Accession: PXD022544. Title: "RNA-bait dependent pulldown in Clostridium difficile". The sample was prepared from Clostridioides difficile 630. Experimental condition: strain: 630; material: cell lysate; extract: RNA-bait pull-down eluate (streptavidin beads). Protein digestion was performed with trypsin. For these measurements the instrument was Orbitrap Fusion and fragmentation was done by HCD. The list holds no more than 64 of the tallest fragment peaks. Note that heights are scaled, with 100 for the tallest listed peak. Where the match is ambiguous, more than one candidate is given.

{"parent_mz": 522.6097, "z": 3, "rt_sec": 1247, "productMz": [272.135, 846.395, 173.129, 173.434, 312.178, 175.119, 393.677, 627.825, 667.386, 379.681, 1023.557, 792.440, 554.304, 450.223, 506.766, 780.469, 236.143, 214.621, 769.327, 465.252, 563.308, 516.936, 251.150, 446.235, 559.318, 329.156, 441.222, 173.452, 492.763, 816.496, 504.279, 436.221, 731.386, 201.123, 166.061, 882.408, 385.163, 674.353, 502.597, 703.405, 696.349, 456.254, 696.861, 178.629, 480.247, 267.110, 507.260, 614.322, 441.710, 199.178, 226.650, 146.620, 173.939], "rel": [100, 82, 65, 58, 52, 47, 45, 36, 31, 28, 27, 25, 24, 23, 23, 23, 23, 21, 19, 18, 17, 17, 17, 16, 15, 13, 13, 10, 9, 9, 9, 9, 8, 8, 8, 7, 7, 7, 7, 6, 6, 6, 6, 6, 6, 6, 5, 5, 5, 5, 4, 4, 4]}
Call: RRDDNELLLEHR, probability 0.99
Formula: C64H108N24O22 | Mass error: +0.2 ppm | Intensity explained: 53% | Bonds covered: 9 of 11 | Source protein: Helicase loader ATPase, dnaI (dnaI, Q181Q5) | Species: Clostridioides difficile | Neutral mass: 1564.807 Da
Peaks accounted for: {"175.119": "y1", "214.621": "b3++", "267.110": "internal-EH", "272.135": "b4++", "312.178": "y2", "329.156": "b5++", "385.163": "b6-NH3++", "393.677": "b6++", "441.222": "y3", "441.710": "b7-NH3++", "450.223": "b7++", "506.766": "b8++", "516.936": "precursor-NH3+++", "554.304": "y4", "563.308": "b9++", "627.825": "b10++", "667.386": "y5", "696.349": "b11++", "769.327": "b6-NH3", "780.469": "y6", "882.408": "b7-NH3", "1023.557": "y8"}